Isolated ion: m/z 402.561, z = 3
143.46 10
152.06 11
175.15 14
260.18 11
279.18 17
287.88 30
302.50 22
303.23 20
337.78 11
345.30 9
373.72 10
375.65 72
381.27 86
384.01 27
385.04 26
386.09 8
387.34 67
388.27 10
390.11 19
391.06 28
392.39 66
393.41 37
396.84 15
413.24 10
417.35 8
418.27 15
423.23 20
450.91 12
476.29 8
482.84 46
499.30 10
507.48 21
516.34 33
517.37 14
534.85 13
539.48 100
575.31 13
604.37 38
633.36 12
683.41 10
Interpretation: KLGM[Oxidation]GVSVDKR (confidence 0.99)
Mods: oxidation on M4
Intensity explained: 33%
Cleavages seen: 7 of 10
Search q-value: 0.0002
Ions assigned: 175.15 (y1), 303.23 (y2), 418.27 (y3), 517.37 (y4), 604.37 (y5), 482.84 (y9 2+), 539.48 (y10 2+), 345.30 (b7 2+), 516.34 (b10 2+), 499.30 (y4-H2O), 507.48 (b10-H2O 2+), 396.84 (precursor-H2O 3+)

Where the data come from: The peptides result from digestion with trypsin. Instrument: LTQ Orbitrap Velos; fragmentation: CID. Fragment masses are of low resolution, good to about 0.5 m/z.